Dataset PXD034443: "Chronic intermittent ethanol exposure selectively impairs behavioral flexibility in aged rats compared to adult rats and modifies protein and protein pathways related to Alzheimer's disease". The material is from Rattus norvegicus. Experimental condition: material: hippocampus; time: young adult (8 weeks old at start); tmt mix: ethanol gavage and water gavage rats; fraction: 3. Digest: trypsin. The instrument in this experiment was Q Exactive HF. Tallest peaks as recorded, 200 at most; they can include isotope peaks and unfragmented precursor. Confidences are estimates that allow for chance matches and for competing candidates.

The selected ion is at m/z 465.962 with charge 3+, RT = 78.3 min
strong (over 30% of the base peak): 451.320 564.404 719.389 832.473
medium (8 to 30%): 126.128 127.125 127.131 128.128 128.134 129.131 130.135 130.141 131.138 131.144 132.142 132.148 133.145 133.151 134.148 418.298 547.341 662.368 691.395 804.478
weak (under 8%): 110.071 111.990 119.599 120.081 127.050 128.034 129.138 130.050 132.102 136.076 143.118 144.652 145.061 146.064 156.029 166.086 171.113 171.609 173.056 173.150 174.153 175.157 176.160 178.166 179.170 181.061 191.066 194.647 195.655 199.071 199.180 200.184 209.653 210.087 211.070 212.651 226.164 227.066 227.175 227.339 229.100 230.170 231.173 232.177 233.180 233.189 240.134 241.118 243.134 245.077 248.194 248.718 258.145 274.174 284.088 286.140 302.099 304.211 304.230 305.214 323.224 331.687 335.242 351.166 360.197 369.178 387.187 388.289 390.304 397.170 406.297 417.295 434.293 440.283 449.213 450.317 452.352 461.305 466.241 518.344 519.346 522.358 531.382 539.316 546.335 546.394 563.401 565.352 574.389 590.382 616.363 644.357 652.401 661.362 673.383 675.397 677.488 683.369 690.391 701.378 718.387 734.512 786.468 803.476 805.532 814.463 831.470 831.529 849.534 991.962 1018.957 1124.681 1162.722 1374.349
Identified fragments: {"451.320": "y1 +K[TMTpro]", "226.164": "y1++", "564.404": "y2 +L", "677.488": "y3 +L", "734.512": "y4 +G", "849.534": "y5 +D", "418.298": "b1 +[TMTpro]-L", "547.341": "b2 +E", "662.368": "b3 +D", "719.389": "b4 +G", "832.473": "b5 +L", "434.293": "y1-NH3", "546.394": "y2-H2O", "831.529": "y5-H2O", "644.357": "b3-H2O", "701.378": "b4-H2O", "814.463": "b5-H2O", "390.304": "a1", "519.346": "a2", "691.395": "a4", "804.478": "a5", "143.118": "internal GL-CO", "145.061": "internal DG-CO", "171.113": "internal GL", "173.056": "internal DG", "199.180": "internal LL-CO", "227.066": "internal ED-H2O", "227.175": "internal LL", "245.077": "internal ED", "284.088": "internal EDG-H2O", "286.140": "internal DGL", "302.099": "internal EDG", "305.214": "cleaved tag", "126.128": "reporter ion", "127.125": "reporter ion", "127.131": "reporter ion", "128.128": "reporter ion", "128.134": "reporter ion", "129.131": "reporter ion", "129.138": "reporter ion", "130.135": "reporter ion", "130.141": "reporter ion", "131.138": "reporter ion", "131.144": "reporter ion", "132.142": "reporter ion", "132.148": "reporter ion", "133.145": "reporter ion", "133.151": "reporter ion", "134.148": "reporter ion", "146.064": "internal DG-CO iso1", "200.184": "internal LL-CO iso1"}
Putative IDs:
#1 [TMTpro]-LEDGLLK[TMTpro] (prob. 0.70)
Measured neutral mass: 1394.864 Da